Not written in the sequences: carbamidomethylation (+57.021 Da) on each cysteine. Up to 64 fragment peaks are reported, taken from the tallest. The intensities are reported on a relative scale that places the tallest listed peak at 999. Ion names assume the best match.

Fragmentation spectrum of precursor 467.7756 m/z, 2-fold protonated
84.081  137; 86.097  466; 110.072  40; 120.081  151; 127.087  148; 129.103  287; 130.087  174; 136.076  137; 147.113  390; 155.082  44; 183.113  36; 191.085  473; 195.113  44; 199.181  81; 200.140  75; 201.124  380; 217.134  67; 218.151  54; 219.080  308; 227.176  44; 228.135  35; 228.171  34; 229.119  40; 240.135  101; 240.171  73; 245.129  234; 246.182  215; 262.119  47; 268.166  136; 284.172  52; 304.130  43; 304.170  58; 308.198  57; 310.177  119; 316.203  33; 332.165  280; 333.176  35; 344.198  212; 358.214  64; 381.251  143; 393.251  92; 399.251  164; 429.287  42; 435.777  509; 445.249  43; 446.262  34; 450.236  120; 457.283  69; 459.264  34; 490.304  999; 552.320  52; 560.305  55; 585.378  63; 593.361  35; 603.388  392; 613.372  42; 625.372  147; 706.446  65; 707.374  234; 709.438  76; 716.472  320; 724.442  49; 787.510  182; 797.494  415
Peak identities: {"147.113": "y1 +K", "246.182": "y2 +V", "393.251": "y3 +F", "490.304": "y4 +P", "603.388": "y5 +L", "716.472": "y6 +L", "787.510": "y7 +A", "219.080": "b2 +M(+15.99)A", "332.165": "b3 +L", "445.249": "b4 +L", "129.103": "y1-H2O", "130.087": "y1-NH3", "228.171": "y2-H2O", "155.082": "b2-CH4SO", "268.166": "b3-CH4SO", "381.251": "b4-CH4SO", "625.372": "b6-CH4SO", "724.442": "b7-CH4SO", "191.085": "a2", "304.170": "a3", "435.777": "p-CH4SO++", "459.264": "p-NH3++", "199.181": "int. LL-CO", "217.134": "int. PF-CO", "227.176": "int. LL", "245.129": "int. PF", "344.198": "int. PFV", "358.214": "int. LPF", "457.283": "int. LPFV", "84.081": "K-NH3 immonium", "86.097": "L/I immonium", "120.081": "F immonium"}
Best hit: M(+15.99)ALLPFVK (confident)
Calculated monoisotopic mass: 933.5358 Da
Measured neutral mass: 933.537 Da

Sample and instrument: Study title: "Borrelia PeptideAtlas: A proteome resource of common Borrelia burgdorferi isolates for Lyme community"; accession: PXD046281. The sample under study is from Borreliella burgdorferi. Sample details: run type: fraction series; strain: B31-5A4; extract: total proteome, high pH reversed-phase fractionation; fraction: fraction 13.